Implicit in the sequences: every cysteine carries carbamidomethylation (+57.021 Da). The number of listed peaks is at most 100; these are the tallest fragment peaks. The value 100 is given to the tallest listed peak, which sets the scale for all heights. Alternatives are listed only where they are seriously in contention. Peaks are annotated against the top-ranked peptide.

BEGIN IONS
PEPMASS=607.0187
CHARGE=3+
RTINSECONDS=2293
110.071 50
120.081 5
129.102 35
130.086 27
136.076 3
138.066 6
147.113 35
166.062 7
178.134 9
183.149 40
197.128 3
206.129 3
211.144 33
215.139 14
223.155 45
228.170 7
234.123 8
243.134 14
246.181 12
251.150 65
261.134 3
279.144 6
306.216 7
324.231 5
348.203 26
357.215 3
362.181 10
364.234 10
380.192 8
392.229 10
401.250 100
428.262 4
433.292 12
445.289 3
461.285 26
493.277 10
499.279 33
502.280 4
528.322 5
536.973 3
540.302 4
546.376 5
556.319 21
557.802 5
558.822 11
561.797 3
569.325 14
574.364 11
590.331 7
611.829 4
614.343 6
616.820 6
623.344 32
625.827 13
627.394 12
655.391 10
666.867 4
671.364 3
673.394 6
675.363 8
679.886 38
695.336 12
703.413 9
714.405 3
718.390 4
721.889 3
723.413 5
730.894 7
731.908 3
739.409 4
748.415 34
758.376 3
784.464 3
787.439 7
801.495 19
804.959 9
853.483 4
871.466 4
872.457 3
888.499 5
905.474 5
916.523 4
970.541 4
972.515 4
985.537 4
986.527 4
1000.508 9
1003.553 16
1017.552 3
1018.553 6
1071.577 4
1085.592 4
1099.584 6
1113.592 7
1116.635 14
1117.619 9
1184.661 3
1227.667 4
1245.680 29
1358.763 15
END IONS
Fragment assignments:
m/z 147.113: y(1)+ +K
m/z 246.181: y(2)+ +V
m/z 801.495: y(7)+
m/z 401.250: y(7)++
m/z 916.523: y(8)+ +D
m/z 1003.553: y(9)+ +S
m/z 502.280: y(9)++
m/z 1116.635: y(10)+ +L
m/z 558.822: y(10)++
m/z 748.415: y(13)++ +HIE
m/z 499.279: y(13)+++
m/z 804.959: y(14)++ +L
m/z 536.973: y(14)+++
m/z 853.483: y(15)++ +P
m/z 569.325: y(15)+++
m/z 211.144: b(2)+ +LP
m/z 324.231: b(3)+ +L
m/z 461.285: b(4)+ +H
m/z 574.364: b(5)+ +I
m/z 703.413: b(6)+ +E
m/z 1018.553: b(9)+ +LSD
m/z 1245.680: b(11)+ +AR
m/z 623.344: b(11)++
m/z 1358.763: b(12)+ +L
m/z 679.886: b(12)++
m/z 723.413: b(13)++ +S
m/z 787.439: b(14)++ +Q
m/z 129.102: y(1)-H2O+
m/z 130.086: y(1)-NH3+
m/z 228.170: y(2)-H2O+
m/z 357.215: y(3)-NH3+
m/z 784.464: y(7)-NH3+
m/z 985.537: y(9)-H2O+
m/z 986.527: y(9)-NH3+
m/z 493.277: y(9)-H2O++
m/z 671.364: y(12)-NH3++
m/z 739.409: y(13)-H2O++
m/z 306.216: b(3)-H2O+
m/z 1071.577: b(10)-H2O+
m/z 614.343: b(11)-H2O++
m/z 714.405: b(13)-H2O++
m/z 183.149: a(2)+
m/z 433.292: a(4)+
m/z 546.376: a(5)+
m/z 215.139: internal IE-CO
m/z 223.155: internal LH-CO
m/z 243.134: internal IE
m/z 251.150: internal LH
m/z 348.203: internal PLH
m/z 362.181: internal HIE-H2O
m/z 364.234: internal LHI
m/z 380.192: internal HIE
m/z 428.262: internal ARLS
m/z 590.331: internal PLHIE
m/z 110.071: immonium H
Interpretation: LPLHIELSDARLSQVK
Confidence in the match: 99%
Mods: none | Elemental formula: C81H139N23O24 | Cleavages seen: 14 of 15 | Residues the ladder does not order: A10-R11

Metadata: Sample conditions: run type: standard. These are HCD spectra. No biological sample was used; the peptides were synthesised.